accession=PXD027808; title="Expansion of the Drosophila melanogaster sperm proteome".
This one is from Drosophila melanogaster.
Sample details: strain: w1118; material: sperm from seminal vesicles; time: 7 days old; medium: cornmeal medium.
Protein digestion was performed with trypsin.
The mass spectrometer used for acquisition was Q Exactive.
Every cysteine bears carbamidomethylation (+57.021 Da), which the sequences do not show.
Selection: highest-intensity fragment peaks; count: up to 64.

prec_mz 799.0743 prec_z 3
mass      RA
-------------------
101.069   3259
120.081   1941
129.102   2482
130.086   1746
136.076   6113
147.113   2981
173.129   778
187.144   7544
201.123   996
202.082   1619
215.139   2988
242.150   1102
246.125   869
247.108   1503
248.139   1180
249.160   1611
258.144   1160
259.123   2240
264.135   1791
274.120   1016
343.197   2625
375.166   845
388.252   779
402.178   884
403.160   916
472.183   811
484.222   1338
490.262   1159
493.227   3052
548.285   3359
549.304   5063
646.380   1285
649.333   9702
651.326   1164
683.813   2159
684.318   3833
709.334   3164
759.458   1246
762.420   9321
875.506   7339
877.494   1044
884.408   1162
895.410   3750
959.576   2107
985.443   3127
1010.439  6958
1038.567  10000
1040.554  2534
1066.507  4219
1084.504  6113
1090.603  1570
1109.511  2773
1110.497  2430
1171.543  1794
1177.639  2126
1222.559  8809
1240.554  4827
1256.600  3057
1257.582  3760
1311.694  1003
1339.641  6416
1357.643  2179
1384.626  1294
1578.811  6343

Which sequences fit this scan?
1) NSNERPWTVSSVYILTCLQK (prob. 0.99)

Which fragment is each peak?
y_1-H2O 129.102; y_1-NH3 130.086; imm Y 136.076; y_1 147.113; int. TV-CO 173.129; int. TV 201.123; b_2 202.082; int. LQ 242.150; int. CL-CO 246.125; y_2-NH3 258.144; int. CL 274.120; int. LTC 375.166; y_3 388.252; int. CLQ 402.178; b_8-H2O++ 484.222; b_8++ 493.227; y_4 548.285; y_5 649.333; y_6 762.420; y_7 875.506; b_7 884.408; b_8 985.443; y_8 1038.567; y_17++ 1040.554; b_9-H2O 1066.507; b_9 1084.504; b_10 1171.543; b_11-H2O 1240.554; y_11 1311.694; b_12-H2O 1339.641; b_12 1357.643
Probable second peptide in the scan: TIQFVDWCPTGFK/2 at m/z 799.88, with b_2 215.139; b_3 343.197; b_4 490.262; y_5 549.304; y_6 709.334; y_7 895.410; y_8 1010.439; y_9 1109.511; y_11 1384.626